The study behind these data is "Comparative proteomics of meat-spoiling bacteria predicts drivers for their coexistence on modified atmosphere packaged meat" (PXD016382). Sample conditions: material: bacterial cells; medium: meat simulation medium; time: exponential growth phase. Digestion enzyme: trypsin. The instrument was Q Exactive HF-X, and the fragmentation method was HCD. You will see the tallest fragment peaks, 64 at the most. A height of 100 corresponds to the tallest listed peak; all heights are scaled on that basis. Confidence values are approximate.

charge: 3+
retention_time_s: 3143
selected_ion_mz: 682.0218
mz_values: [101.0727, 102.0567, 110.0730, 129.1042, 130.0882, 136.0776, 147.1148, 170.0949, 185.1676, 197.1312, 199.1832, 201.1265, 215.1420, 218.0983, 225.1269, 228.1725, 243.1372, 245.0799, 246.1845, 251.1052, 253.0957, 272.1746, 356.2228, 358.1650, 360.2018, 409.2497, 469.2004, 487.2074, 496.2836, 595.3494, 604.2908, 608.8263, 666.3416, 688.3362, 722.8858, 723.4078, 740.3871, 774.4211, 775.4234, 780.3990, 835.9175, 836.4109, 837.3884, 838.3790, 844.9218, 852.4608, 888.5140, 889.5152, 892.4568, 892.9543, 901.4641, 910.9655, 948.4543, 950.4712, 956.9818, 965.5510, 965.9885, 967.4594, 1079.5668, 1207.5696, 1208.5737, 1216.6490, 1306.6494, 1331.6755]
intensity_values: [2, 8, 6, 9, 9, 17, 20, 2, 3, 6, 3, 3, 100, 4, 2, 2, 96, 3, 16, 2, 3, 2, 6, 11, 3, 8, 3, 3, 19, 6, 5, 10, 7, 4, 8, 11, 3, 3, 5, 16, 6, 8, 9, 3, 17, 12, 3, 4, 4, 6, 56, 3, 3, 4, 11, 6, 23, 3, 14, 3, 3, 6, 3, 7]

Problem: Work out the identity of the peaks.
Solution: 147.1148 y1 +K | 246.1845 y2 +V | 409.2497 y3 +Y | 496.2836 y4 +S | 595.3494 y5 +V | 723.4078 y6 +Q | 852.4608 y7 +E | 965.5510 y8 +I | 1216.6490 y10 +HN | 608.8263 y10^2 | 1331.6755 y11 +D | 666.3416 y11^2 | 722.8858 y12^2 +I | 780.3990 y13^2 +D | 844.9218 y14^2 +E | 901.4641 y15^2 +L | 965.9885 y16^2 +E | 243.1372 b2 +IE | 356.2228 b3 +L | 129.1042 y1-H2O | 130.0882 y1-NH3 | 228.1725 y2-H2O | 835.9175 y14-H2O^2 | 836.4109 y14-NH3^2 | 892.4568 y15-H2O^2 | 892.9543 y15-NH3^2 | 956.9818 y16-H2O^2 | 225.1269 b2-H2O | 215.1420 a2 | 245.0799 int(ED) | 251.1052 int(SY) | 253.0957 int(DH) | 358.1650 int(LED) | 487.2074 int(ELED) | 101.0727 imm. Q | 102.0567 imm. E | 110.0730 imm. H | 136.0776 imm. Y

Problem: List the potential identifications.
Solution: IELEDIDHNIEQVSYVK (0.99)

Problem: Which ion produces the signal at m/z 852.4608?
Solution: m/z 852.4608 corresponds to y7, i.e. the last 7 residues (EQVSYVK), charge 1+.